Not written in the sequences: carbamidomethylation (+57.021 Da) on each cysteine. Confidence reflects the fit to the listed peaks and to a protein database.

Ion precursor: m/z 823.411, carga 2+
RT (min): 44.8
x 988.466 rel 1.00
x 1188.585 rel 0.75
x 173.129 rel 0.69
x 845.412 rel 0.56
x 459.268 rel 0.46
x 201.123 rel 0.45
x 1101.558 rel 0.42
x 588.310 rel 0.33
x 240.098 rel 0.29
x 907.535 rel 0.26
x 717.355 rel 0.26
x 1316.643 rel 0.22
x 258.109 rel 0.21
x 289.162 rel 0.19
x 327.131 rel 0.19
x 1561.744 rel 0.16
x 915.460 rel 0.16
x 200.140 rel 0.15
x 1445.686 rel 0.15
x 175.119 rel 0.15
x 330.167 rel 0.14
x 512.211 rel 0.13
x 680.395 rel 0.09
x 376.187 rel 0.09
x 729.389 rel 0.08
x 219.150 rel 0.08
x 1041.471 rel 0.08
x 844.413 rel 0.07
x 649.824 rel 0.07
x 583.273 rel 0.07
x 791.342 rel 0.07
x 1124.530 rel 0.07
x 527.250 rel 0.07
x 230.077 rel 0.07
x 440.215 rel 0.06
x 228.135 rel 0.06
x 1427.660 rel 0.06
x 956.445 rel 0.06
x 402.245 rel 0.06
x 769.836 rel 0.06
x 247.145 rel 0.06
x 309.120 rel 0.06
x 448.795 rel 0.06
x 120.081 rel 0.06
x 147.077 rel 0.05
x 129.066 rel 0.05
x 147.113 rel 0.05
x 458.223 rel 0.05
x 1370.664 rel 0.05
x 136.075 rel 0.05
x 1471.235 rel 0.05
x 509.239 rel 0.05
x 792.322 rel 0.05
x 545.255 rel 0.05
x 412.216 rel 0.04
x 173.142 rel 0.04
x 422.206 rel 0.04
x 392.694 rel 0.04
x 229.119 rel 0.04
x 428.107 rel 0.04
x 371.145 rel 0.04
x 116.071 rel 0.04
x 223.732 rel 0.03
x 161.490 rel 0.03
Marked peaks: y1 +R 175.119, y2 +N 289.162, y3 +L 402.245, y4 +G 459.268, y5 +E 588.310, y6 +E 717.355, y7 +Q 845.412, y8 +E[Methyl] 988.466, y9 +I 1101.558, y10 +S 1188.585, y11 +Q 1316.643, y12 +E 1445.686, b2 +SI 201.123, b3 +E 330.167, b4 +Q 458.223, b5 +S 545.255, y11-H2O++ 649.824, y12-H2O 1427.660, b4-H2O 440.215, b5-H2O 527.250, b9-NH3 1041.471, a2 173.129, int. LN-CO 200.140, int. LN 228.135, int. EQ-H2O 240.098, int. EQ 258.109
Call: SIEQSIE[Methyl]QEEGLNR (confidence 90%)
Modified residues: methylation on E7
Calculated monoisotopic mass: 1644.7955 Da
Bonds covered: 12 of 13
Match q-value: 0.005
Source protein: Syntaxin-1A (Stx1a, O35526)
Location: 95-108
Observed mass: 1644.807 Da
Order not shown by the fragments: S1-I2

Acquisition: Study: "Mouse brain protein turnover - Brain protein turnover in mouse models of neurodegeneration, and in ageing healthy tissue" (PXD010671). Organism of origin: Mus musculus. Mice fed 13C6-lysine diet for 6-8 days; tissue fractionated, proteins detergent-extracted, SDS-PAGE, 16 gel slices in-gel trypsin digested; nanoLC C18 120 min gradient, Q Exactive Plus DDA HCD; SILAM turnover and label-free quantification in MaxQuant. Protein cleavage by trypsin. Fragmentation was carried out by HCD.